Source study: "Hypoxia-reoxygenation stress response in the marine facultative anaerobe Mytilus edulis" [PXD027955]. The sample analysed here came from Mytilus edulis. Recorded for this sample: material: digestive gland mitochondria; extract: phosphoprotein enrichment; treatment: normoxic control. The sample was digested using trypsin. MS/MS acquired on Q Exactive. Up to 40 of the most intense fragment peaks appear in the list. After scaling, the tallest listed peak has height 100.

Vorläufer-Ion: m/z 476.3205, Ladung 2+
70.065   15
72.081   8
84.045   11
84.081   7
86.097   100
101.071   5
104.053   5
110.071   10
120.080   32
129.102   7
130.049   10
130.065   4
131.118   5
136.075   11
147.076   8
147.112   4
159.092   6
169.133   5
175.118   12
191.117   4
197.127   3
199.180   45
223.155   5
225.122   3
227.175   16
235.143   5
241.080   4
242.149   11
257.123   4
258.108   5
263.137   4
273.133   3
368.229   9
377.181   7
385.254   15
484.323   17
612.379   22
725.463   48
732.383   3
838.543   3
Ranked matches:
1. LILQVPLR | almost certain, 99%
Elemental formula: C45H82N12O10; Precursor error: -1.3 ppm; Explained intensity: 69%; Bonds covered: 6 of 7; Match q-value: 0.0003; From protein: ubiquitinyl hydrolase 1 (MEDL_16829, A0A8S3R4V8); Residues: 953-960; Organism: Mytilus edulis; Observed mass: 950.626 Da; Residues the ladder does not order: P6-L7
What each peak is: 86.097 L/I immonium, 725.463 y6, 199.180 a2, 612.379 y5, 484.323 y4, 227.175 b2, 70.065 P immonium, 385.254 y3, 175.118 y1, 84.045 Q-NH3 immonium, 242.149 int(LQ), 368.229 y3-NH3, 72.081 V immonium, 101.071 Q immonium, 169.133 int(VP-CO), 197.127 int(VP), 838.543 y7